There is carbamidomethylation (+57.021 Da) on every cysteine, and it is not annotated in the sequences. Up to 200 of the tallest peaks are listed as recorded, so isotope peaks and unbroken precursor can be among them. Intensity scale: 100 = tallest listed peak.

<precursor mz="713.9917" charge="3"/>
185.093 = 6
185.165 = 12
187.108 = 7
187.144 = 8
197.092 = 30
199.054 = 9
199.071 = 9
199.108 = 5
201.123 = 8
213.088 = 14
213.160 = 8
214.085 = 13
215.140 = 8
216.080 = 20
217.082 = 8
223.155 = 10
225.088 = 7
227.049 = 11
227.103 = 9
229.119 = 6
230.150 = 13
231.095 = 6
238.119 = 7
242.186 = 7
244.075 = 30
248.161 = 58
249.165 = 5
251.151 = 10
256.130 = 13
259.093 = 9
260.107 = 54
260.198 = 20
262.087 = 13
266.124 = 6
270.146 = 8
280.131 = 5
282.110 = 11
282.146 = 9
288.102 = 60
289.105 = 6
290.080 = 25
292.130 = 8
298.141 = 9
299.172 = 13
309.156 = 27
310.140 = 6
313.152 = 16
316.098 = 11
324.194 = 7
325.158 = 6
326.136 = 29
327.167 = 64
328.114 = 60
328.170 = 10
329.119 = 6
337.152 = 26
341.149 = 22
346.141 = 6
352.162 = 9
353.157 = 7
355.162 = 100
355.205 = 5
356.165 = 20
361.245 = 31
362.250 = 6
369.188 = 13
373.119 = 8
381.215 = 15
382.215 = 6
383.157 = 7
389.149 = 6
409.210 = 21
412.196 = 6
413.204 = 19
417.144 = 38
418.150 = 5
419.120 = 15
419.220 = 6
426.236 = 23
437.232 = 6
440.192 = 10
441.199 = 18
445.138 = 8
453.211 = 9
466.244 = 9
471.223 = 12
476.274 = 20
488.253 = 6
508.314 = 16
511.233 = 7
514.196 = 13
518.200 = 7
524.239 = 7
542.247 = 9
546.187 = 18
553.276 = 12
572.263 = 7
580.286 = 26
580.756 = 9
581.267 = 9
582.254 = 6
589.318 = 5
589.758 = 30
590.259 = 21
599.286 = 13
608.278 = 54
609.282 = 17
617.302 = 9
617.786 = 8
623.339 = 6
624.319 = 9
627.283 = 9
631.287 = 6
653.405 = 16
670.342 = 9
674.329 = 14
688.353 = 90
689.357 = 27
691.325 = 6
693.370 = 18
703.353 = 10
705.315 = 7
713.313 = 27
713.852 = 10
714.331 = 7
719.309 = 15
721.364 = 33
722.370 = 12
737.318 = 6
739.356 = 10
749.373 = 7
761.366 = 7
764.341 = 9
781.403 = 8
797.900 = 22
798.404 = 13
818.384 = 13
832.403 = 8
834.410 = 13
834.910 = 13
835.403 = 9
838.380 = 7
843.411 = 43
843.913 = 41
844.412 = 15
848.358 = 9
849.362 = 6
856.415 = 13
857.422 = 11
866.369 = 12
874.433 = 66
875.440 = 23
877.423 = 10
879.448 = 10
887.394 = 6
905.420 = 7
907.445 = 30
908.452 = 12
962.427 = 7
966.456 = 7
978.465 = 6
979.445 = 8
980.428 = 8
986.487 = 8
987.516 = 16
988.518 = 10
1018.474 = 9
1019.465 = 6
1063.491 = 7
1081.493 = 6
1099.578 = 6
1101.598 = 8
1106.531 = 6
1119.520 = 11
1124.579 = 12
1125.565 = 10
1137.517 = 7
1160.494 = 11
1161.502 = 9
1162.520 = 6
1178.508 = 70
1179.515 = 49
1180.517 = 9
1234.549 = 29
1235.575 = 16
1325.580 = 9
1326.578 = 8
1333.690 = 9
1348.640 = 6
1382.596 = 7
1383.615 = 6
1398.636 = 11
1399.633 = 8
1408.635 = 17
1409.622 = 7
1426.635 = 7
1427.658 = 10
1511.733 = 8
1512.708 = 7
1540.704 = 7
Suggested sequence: [Delta:H(2)C(2)]-TCEEPASSGAHIWPDDITK
Conf.: high, 90%
Mods: an acetaldehyde adduct on the N-terminus; Error: -2.2 ppm; Matched intensity: 28%; Source protein: Inactive rhomboid protein 2 (RHBDF2, Q6PJF5); Residues: 555-573; Taxon: Homo sapiens; Stretches of unproven order: T1-C2, A6-S7, S8-A10, P14-D15, T18-K19
Fragment matches: 248.161 = y_2; 361.245 = y_3; 476.274 = y_4; 688.353 = y_6; 874.433 = y_7; 987.516 = y_8; 1124.579 = y_9; 670.342 = y_12^2+; 749.373 = y_14^2+; 797.900 = y_15^2+; 288.102 = b_2; 417.144 = b_3; 546.187 = b_4; 230.150 = y_2-H2O; 856.415 = y_7-H2O; 260.107 = a_2; 389.149 = a_3; 238.119 = internal PAS-H2O; 256.130 = internal PAS; 266.124 = internal GAH; 280.131 = internal EPA-H2O; 298.141 = internal EPA; 328.114 = internal PDD; 353.157 = internal SGAH; 437.232 = internal HIW; 441.199 = internal PDDI; 471.223 = internal PASSGA; 514.196 = internal WPDD; 542.247 = internal PDDIT; 249.165 = y_2 iso1; 289.105 = b_2 iso1; 329.119 = internal PDD iso1; 362.250 = y_3 iso1; 418.150 = b_3 iso1; 689.357 = y_6 iso1; 798.404 = y_15^2+ iso1; 857.422 = y_7-H2O iso1; 875.440 = y_7 iso1; 988.518 = y_8 iso1

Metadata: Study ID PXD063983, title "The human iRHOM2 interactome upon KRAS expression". The sample originates from Homo sapiens. Recorded for this sample: material: cells (anti-HA immunoprecipitate); genotype: HA-iRhom2 wild type; treatment: GFP control; medium: DMEM high glucose with 10% FBS; extract: anti-HA pull-down, on-bead tryptic digest. The digest was prepared with trypsin. MS2 spectra: HCD, acquired on Q Exactive.